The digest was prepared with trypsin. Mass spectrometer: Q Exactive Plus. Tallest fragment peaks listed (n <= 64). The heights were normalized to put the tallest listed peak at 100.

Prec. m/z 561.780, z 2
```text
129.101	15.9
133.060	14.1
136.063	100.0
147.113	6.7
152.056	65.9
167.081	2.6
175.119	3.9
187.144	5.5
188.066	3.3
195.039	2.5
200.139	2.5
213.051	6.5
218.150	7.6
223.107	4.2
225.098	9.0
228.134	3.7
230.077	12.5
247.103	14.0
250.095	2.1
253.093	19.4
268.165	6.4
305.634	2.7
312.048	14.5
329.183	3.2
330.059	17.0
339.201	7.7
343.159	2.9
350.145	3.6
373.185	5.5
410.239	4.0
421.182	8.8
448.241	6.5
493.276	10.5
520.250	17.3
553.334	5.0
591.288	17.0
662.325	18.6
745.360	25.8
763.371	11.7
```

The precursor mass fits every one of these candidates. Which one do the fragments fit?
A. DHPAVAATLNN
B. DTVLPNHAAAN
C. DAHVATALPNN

Candidate A, DHPAVAATLNN.

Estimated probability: 0.99
Peak identities: 133.060 y1, 225.098 a2, 230.077 y2-NH3, 247.103 y2, 253.093 b2, 268.165 int PAV, 329.183 int TLN, 339.201 int PAVA, 343.159 y3-NH3, 350.145 b3, 373.185 b8-H2O(2+), 410.239 int PAVAA, 421.182 b4, 520.250 b5, 591.288 b6, 662.325 b7, 745.360 b8-H2O, 763.371 b8